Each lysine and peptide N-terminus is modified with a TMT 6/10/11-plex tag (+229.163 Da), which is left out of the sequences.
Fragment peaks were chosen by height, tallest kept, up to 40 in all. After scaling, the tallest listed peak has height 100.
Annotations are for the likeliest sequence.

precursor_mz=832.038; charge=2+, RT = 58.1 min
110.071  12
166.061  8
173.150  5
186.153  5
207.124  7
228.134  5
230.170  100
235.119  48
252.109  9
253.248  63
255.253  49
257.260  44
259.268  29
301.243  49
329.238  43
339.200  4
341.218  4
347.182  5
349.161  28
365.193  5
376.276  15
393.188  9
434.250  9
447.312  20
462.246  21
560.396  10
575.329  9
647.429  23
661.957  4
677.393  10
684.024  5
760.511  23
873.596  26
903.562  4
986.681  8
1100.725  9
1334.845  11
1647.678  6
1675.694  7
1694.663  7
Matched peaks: y1 (376.276), y2 (447.312), y3 (560.396), y4 (647.429), y5 (760.511), y6 (873.596), y7 (986.681), y8 (1100.725), y10 (1334.845), b1 (329.238), b4 (677.393), b6 (903.562), a1 (301.243), NII internal (341.218), PHN internal (349.161), HNI internal (365.193), PHNI internal (462.246), PHNII internal (575.329), imm(H) (110.071), whole tag (230.170)
Candidate: VPHNIIISLAK 99%
Formula: C72[13C]8H137N17[15N]2O18
Theoretical neutral mass: 1662.0598 Da
Cleavages seen: 9 of 10
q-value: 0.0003
Protein match: Water stress and hypersensitive response domain-containing protein (KIW84_033486, A0A9D4XVY5)
Residues: 226-236
Taxon: Pisum sativum
Observed mass: 1662.061 Da

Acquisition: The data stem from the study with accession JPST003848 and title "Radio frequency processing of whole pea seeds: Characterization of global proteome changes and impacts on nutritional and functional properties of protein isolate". Material from Lathyrus oleraceus subsp. oleraceus was analysed. Recorded for this sample: material: seed protein isolate. Cleavage enzyme: trypsin. The experiment used Q Exactive as its mass spectrometer.